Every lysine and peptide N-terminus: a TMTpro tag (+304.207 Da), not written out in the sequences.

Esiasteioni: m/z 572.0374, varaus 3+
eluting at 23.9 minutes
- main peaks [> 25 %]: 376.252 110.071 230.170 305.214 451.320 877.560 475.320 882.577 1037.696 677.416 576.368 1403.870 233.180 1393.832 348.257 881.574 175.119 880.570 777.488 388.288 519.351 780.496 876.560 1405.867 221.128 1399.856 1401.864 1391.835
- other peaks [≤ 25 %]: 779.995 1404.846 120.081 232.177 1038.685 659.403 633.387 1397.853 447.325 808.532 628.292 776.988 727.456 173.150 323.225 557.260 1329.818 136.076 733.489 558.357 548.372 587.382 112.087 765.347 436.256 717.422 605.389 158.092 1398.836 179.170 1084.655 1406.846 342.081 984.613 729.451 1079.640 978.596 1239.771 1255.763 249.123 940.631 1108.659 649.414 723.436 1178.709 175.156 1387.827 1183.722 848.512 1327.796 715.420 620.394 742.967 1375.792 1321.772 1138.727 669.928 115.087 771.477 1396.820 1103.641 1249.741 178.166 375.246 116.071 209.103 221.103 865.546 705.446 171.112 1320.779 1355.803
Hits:
#1 AVTTPGKK | high, 99%
Modified residues: only the fixed ones | Molecular formula: C59[13C]21H139N13[15N]6O20 | Share of listed intensity explained: 30% | Bonds covered: 5 of 7 | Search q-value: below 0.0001 | Stretches of unproven order: P5-K7
What each peak is: y1 = 451.320; y4 = 1037.696; y4^2 = 519.351; y6^2 = 620.394; y7^2 = 669.928; b1 = 376.252; b2 = 475.320; b3 = 576.368; b4 = 677.416; b3-H2O = 558.357; b4-H2O = 659.403; a1 = 348.257; a2 = 447.325; a3 = 548.372; PGK internal = 587.382; intact tag = 305.214

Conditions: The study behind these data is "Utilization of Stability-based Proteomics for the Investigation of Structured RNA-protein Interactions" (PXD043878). Organism(s): Homo sapiens. Recorded for this sample: strain: LNCaP; material: nuclear lysate. Enzyme used for proteolysis: trypsin. MS/MS on Orbitrap Exploris 480, fragmentation by HCD.